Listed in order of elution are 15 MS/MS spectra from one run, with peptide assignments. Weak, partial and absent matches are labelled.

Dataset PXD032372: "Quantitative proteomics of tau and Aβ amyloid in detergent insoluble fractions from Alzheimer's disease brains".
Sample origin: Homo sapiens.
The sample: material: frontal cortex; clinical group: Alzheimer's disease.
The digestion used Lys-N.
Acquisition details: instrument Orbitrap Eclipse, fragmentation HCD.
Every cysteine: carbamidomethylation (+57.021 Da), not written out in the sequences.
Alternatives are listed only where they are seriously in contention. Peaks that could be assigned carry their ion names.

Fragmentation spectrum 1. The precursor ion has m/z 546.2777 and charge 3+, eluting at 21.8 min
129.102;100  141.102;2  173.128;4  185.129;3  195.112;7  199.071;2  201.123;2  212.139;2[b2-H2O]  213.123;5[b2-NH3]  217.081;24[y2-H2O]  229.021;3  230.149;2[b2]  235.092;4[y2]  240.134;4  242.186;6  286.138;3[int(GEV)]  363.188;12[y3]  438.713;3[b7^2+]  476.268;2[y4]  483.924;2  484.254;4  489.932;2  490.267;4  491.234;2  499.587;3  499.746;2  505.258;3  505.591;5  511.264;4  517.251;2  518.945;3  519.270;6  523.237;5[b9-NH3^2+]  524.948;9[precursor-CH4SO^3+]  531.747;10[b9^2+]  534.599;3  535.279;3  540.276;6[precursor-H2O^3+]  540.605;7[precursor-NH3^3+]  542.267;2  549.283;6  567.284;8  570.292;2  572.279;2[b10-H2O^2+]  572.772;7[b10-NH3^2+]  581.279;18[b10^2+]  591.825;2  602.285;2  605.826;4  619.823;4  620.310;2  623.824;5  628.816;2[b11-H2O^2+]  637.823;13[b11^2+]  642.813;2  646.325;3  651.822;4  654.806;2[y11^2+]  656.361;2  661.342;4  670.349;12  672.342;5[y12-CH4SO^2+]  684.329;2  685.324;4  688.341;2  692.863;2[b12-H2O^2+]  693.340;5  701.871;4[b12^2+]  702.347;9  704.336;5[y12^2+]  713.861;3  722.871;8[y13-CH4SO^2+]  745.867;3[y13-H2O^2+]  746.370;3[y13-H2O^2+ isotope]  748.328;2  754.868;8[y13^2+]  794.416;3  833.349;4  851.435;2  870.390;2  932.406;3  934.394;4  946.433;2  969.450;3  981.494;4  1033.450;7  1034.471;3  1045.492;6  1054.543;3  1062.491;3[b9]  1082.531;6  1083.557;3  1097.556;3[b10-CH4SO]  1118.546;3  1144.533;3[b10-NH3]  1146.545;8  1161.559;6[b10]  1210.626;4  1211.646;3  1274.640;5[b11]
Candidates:
- KTVEM(ox)RDGEVIKES - 99%

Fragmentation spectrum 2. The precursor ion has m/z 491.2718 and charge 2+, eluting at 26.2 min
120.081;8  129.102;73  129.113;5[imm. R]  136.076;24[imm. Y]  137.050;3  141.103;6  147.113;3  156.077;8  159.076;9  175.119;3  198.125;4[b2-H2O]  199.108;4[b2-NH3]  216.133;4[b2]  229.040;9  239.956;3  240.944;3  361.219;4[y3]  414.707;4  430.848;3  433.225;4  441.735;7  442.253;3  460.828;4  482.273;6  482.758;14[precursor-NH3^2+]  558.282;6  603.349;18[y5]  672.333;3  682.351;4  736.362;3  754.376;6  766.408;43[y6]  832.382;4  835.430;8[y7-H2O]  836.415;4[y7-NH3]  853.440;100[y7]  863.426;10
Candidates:
- KSYLERSV - 95%

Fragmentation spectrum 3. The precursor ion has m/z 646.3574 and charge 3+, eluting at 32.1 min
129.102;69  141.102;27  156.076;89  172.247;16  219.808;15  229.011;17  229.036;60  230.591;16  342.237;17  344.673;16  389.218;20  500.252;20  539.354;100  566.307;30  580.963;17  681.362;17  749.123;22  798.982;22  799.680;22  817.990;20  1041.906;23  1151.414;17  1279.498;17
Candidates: unassigned

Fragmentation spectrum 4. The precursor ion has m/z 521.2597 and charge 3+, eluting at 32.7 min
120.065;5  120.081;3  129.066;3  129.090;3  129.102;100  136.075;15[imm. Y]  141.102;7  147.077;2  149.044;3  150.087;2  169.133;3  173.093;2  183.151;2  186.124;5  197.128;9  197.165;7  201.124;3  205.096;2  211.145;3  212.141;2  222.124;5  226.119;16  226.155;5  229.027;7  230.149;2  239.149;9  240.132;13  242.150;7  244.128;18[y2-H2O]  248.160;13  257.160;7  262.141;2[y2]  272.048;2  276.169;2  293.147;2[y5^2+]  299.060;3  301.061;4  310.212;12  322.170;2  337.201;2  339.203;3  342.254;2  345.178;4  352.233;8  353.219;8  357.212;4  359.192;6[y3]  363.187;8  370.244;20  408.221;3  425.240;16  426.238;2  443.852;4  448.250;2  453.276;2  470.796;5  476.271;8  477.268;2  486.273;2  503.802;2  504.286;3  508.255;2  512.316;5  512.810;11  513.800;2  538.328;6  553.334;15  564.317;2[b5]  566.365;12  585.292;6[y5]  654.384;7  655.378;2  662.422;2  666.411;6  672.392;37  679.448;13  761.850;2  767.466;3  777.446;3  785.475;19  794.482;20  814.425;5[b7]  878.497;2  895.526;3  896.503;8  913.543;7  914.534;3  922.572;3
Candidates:
- KHNLASYYPEPKD - 60%
Likely interfering peptide: KQLPVLDKT/2 at m/z 521.32, with y1 120.065, y2 248.160, b2 257.160, y3 363.187, b3 370.244, y4 476.271, b5 566.365, y6 672.392, b6 679.448, y7 785.475, b7 794.482, y8 913.543, b8 922.572

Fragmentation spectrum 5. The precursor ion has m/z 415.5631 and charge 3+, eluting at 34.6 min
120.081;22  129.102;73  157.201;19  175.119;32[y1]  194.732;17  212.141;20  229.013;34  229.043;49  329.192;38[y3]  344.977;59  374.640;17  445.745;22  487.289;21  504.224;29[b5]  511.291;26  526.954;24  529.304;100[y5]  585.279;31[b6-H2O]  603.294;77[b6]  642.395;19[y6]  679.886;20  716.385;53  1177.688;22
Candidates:
- KGCGTVLLSGPR - 90%

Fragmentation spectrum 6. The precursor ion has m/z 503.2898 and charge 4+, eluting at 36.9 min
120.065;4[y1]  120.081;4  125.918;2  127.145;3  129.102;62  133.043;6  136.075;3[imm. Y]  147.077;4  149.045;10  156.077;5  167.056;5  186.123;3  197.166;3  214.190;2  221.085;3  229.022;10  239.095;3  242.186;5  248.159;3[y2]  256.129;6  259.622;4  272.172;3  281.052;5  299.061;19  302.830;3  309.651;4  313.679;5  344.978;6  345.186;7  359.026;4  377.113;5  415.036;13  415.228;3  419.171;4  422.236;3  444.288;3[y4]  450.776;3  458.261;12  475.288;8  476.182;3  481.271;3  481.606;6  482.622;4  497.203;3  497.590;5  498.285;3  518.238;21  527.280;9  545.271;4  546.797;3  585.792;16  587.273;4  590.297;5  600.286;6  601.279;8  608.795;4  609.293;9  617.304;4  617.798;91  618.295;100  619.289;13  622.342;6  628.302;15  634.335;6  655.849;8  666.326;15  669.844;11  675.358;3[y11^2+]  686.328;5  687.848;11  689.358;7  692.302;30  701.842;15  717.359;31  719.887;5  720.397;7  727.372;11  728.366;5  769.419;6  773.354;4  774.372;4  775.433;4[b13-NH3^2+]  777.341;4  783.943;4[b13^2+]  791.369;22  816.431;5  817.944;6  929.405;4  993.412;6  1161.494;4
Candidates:
- KPPPIKLYRETNEPVKT - 60%
Likely interfering peptide: KLTDCVVM(ox)RDPAS/3 at m/z 503.25, with b2 242.186, b4 458.261, y5 545.271, b5 618.295, y6 692.302, b6 717.359, y7 791.369, b7 816.431

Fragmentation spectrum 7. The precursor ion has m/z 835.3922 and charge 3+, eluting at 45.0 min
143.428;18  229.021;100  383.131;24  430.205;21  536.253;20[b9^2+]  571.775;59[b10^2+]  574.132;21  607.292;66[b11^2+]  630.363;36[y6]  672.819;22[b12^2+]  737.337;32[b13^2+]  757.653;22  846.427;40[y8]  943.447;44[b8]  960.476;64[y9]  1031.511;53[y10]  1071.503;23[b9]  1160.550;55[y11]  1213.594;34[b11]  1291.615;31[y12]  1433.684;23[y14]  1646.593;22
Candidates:
- KEEREAEAQAAMEANSEGSLTRP - 90%

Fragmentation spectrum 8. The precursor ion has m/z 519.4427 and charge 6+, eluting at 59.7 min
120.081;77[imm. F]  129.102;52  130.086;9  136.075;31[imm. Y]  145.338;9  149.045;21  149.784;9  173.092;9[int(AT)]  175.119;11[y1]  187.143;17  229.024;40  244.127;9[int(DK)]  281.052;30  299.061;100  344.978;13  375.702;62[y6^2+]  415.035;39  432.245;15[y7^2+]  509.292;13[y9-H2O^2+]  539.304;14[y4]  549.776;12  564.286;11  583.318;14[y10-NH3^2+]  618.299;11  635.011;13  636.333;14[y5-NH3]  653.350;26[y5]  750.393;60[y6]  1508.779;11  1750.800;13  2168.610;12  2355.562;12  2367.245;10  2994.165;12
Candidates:
- KLATPEDKQDIDKQYVGFATLPNQVHR - 60%

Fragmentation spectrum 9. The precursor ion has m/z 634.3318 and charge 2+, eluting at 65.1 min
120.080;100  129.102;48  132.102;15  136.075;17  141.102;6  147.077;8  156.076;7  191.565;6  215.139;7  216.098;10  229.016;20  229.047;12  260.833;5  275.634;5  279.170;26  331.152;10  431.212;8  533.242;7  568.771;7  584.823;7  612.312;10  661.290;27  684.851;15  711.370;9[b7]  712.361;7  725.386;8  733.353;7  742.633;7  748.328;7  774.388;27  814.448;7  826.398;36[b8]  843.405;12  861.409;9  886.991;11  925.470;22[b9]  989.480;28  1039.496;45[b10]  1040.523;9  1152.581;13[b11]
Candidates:
- KAEGPEVDVNLP - 90%

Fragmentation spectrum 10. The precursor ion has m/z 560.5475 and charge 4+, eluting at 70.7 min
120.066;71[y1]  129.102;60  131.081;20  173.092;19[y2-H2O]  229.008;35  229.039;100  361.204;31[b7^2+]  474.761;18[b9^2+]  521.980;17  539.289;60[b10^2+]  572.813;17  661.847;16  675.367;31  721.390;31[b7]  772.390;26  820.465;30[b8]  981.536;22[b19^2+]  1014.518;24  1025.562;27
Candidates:
- KEGHVGLVQELLGRGSSVDSAT - 90%

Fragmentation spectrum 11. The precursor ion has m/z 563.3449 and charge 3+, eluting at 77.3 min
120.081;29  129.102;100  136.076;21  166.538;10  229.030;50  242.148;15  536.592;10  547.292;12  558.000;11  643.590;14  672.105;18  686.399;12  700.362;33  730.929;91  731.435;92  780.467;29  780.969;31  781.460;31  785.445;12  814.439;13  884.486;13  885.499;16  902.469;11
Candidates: no reliable match

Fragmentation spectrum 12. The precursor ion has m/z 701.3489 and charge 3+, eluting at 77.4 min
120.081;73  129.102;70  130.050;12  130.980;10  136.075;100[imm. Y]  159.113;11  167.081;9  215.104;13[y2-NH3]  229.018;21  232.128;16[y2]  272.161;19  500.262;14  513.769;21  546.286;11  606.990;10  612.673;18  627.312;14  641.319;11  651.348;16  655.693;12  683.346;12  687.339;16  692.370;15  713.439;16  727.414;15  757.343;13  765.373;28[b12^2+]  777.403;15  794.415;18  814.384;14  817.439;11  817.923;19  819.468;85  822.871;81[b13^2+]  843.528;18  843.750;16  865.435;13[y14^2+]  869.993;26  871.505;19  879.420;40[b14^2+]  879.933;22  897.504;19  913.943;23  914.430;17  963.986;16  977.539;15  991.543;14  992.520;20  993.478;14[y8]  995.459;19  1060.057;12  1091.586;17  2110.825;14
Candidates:
- KDEMARHLQEYQDLLNV - 90%

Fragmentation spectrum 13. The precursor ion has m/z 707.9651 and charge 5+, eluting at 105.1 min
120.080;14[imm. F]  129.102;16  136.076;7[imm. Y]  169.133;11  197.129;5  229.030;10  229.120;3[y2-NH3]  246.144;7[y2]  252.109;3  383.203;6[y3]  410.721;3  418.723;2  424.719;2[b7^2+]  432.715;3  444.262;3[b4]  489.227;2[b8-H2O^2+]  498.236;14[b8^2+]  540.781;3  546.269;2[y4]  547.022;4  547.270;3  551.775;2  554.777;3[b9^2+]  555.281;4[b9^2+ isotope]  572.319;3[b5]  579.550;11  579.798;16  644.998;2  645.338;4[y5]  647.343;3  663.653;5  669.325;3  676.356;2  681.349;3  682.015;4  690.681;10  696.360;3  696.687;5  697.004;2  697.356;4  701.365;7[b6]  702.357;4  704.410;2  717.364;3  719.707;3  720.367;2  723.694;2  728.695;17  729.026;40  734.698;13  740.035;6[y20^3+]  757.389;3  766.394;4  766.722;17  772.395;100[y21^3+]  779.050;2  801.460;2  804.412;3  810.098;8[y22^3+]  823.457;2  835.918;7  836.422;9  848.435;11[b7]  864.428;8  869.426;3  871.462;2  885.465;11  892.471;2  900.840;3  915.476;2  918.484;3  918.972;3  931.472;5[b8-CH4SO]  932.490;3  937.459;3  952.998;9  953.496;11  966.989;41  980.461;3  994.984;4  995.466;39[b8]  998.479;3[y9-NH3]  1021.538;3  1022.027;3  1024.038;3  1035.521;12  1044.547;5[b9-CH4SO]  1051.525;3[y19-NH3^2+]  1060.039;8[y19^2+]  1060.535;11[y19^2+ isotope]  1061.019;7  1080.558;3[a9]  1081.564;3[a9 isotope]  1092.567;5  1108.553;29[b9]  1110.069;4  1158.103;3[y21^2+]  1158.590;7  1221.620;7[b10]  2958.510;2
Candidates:
- KLAMQEFM(ox)ILPVGAANFREAMRIGAEVYHNL - 90%

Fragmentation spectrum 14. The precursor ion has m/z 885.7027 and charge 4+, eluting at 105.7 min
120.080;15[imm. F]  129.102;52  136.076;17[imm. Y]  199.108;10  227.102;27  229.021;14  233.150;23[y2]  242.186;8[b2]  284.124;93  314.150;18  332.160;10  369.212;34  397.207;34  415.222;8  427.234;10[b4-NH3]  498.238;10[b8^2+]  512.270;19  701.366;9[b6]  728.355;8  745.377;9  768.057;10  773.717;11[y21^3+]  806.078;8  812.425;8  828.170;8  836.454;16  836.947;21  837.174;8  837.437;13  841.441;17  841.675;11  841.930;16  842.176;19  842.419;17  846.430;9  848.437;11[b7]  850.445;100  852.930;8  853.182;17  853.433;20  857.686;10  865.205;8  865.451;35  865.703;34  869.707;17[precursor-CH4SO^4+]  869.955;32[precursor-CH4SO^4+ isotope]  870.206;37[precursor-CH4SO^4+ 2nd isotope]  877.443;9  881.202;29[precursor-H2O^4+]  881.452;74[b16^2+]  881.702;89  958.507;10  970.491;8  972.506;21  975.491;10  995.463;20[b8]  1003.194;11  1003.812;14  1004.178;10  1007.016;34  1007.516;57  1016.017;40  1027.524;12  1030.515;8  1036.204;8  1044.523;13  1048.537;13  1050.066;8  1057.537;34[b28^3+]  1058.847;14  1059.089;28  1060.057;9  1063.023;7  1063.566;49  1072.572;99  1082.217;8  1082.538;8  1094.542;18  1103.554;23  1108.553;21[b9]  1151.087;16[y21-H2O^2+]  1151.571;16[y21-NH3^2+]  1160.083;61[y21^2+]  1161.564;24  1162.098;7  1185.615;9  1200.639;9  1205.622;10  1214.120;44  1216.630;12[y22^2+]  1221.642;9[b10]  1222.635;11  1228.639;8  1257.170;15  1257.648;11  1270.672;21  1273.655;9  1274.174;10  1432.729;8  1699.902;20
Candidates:
- KLAMQEFM(ox)ILPVGAESFRDAMRLGAEVYHTL - 90%
Likely interfering peptide: KLLEGEECRIGFGPIPFSLPEGLP/3 at m/z 885.80, with y4 415.222, y5 512.270, b10 1228.639, b12 1432.729

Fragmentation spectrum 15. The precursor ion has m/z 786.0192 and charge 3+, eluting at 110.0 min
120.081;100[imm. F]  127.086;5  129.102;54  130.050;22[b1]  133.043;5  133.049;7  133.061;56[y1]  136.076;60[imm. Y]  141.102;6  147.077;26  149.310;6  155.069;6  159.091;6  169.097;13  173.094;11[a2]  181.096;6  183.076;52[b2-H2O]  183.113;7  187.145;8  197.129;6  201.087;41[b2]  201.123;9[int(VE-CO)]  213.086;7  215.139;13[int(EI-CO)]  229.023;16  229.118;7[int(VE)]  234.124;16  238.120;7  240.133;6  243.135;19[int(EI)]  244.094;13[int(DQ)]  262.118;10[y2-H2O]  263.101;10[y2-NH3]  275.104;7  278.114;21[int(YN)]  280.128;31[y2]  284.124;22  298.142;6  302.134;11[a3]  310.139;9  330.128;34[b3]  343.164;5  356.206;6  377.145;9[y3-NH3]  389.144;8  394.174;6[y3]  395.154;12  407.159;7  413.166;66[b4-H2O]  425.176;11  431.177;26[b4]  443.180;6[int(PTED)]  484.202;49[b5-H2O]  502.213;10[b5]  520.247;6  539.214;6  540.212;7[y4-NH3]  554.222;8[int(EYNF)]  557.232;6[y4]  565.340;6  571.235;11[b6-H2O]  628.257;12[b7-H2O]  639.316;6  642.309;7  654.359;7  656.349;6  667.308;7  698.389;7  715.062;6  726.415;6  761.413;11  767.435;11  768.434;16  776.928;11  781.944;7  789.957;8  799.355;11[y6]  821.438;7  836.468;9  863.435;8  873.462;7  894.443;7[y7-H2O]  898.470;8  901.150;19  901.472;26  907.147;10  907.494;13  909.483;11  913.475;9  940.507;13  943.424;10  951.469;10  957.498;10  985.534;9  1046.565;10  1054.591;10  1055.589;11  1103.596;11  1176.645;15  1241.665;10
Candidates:
- (ac)-SAETASGPTEDQVEILEYNFN - 99%